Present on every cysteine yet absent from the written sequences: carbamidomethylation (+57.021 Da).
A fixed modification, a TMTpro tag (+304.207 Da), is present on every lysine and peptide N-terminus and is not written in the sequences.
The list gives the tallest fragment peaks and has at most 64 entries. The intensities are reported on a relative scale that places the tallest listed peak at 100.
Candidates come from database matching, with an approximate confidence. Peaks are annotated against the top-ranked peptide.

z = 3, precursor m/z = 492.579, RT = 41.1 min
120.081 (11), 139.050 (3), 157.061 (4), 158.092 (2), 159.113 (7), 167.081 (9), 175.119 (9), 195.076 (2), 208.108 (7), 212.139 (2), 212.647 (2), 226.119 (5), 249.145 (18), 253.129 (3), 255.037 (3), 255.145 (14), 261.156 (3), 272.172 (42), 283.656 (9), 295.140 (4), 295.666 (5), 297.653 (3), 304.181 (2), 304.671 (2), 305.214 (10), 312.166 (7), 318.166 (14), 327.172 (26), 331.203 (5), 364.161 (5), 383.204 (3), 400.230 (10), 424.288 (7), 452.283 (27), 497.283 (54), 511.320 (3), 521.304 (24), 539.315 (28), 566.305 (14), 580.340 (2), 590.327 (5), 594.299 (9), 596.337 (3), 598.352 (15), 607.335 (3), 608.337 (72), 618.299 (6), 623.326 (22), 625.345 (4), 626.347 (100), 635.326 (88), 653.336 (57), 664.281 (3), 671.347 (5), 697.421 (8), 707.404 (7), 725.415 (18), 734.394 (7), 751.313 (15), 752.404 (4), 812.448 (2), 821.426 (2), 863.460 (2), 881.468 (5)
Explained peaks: 120.081: F immonium, 158.092: y1-NH3, 175.119: y1, 226.119: int(PQ), 249.145: y4++, 255.037: int(SS(+79.97)), 255.145: y2-NH3, 272.172: y2, 283.656: y5-H3PO4++, 305.214: whole tag, 327.172: y6-H3PO4++, 383.204: y3-NH3, 400.230: y3, 424.288: a1, 452.283: b1, 497.283: y4, 511.320: a2, 521.304: b2-H2O, 539.315: b2, 566.305: y5-H3PO4, 598.352: a3, 608.337: b3-H2O, 626.347: b3, 653.336: y6-H3PO4, 664.281: y5, 697.421: a4, 707.404: b4-H2O, 725.415: b4, 751.313: y6, 752.404: y7-H3PO4, 812.448: b5, 881.468: b6-H3PO4
Best match: FSSVSS(+79.97)PQPR
Certainty: high
Modifications: phosphorylation on S6
Molecular formula: C55[13C]7H100N15[15N]2O22P
Intensity explained: 72%
Bonds covered: 9 of 9
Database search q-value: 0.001
Protein: NHS-like protein 3 (NHSL3, Q9P206)
Protein's organism: Homo sapiens
Observed mass: 1474.715 Da

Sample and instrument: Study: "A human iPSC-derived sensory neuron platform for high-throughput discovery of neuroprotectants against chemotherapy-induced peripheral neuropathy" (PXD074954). Organism of origin: Homo sapiens. The study builds a human iPSC-derived sensory neuron model of paclitaxel-induced axon degeneration and screens kinase inhibitors for neuroprotection, identifying STE20 kinases (MAP4K4, MINK1, TNIK) as targets. This dataset holds the 24 high-pH reversed-phase fractions of one TMTpro 18plex phosphoproteome multiplex, in which the compared conditions are mixed within each run. Conditions of this sample: run type: fraction series; extract: Fe-NTA phosphopeptide enrichment; fraction: 12. Proteolytic enzyme: trypsin. Note that the data were acquired on Orbitrap Ascend with HCD fragmentation.